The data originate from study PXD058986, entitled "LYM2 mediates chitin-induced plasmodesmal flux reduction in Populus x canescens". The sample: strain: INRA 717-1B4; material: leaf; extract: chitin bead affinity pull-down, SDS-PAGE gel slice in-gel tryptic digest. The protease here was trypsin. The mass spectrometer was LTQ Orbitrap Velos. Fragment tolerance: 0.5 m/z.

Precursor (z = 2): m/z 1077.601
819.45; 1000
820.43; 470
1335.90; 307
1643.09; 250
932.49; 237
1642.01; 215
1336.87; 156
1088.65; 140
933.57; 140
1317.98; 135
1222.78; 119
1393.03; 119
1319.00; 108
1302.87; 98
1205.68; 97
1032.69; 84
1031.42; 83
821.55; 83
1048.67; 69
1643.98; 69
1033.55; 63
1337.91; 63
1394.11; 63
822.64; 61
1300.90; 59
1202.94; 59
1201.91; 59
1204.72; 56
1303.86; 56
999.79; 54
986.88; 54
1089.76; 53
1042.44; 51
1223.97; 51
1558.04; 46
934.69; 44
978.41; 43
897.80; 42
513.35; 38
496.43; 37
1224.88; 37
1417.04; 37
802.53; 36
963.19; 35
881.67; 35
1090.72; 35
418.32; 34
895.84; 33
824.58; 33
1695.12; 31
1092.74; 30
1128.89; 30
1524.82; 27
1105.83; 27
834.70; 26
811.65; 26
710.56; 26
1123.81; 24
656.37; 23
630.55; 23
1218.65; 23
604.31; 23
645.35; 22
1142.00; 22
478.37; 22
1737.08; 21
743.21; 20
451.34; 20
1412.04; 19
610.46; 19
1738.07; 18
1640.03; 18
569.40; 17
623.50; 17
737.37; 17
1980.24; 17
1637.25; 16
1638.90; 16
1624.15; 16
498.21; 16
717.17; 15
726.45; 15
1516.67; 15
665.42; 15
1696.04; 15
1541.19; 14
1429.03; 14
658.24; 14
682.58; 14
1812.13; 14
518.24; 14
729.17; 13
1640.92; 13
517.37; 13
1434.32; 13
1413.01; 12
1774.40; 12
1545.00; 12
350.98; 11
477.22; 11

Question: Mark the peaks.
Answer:
665.42,y6
819.45,y8 +PG
932.49,y9 +I
1031.42,y10 +V
1088.65,y11 +G
1201.91,y12 +L
1302.87,y13 +T
1642.01,y16 +PEL
963.19,y19 2+ +LGL
513.35,b5
1123.81,b11
1222.78,b12 +V
1335.90,b13 +I
802.53,y8-NH3
1737.08,y17-H2O
496.43,b5-NH3
834.70,b8-H2O
1048.67,b10-H2O
1105.83,b11-H2O
1204.72,b12-H2O
1205.68,b12-NH3
1317.98,b13-H2O
824.58,a8
820.43,y8 iso1
933.57,y9 iso1
1089.76,y11 iso1
1223.97,b12 iso1
1303.86,y13 iso1
1319.00,b13-H2O iso1
1336.87,b13 iso1
1643.09,y16 iso1

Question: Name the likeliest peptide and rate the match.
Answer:
#1 TQLGLPELTLGVIPGFGGTQR (confidence 0.99)

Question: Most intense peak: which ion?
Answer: It is y8 at m/z 819.45: the last 8 residues (PGFGGTQR), charge 1+.

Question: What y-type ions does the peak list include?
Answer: y6, y8, y9, y10, y11, y12, y13, y16 and y19.